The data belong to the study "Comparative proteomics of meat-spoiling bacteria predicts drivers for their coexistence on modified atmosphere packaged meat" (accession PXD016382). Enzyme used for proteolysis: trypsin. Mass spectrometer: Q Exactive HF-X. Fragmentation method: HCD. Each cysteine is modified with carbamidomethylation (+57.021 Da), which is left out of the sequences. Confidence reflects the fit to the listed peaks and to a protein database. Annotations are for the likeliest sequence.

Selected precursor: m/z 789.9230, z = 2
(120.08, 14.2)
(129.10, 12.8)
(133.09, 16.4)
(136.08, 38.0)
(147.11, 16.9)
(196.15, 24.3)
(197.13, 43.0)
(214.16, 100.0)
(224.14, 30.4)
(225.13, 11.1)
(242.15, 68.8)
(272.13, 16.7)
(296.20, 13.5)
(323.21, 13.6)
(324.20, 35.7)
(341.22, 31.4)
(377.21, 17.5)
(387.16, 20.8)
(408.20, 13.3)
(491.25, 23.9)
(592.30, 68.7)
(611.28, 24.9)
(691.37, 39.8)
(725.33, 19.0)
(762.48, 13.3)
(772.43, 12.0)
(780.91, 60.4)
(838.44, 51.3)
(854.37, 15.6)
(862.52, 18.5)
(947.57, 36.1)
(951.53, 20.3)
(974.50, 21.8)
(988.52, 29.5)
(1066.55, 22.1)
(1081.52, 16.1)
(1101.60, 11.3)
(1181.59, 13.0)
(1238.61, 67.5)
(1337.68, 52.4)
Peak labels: [(147.11, "y1 +K"), (377.21, "y3 +TE"), (491.25, "y4 +N"), (592.30, "y5 +T"), (691.37, "y6 +V"), (838.44, "y7 +F"), (951.53, "y8 +L"), (1066.55, "y9 +D"), (1181.59, "y10 +D"), (1238.61, "y11 +G"), (1337.68, "y12 +V"), (242.15, "b2 +QL"), (341.22, "b3 +V"), (129.10, "y1-H2O"), (224.14, "b2-H2O"), (225.13, "b2-NH3"), (323.21, "b3-H2O"), (324.20, "b3-NH3"), (611.28, "b6-NH3"), (214.16, "a2"), (780.91, "prec-H2O^2"), (272.13, "internal VGD"), (387.16, "internal VGDD"), (120.08, "immonium F")]
ID: QLVGDDLFVTNTEK
Certainty: very likely
Modified residues: none | Elemental formula: C69H111N17O25 | Intensity explained: 71% | Backbone bonds with an ion: 11 of 13 | Precursor neutral mass: 1577.831 Da | Cleavage: one end was not made by the enzyme | Residues whose order the peaks leave open: Q1-L2, T12-E13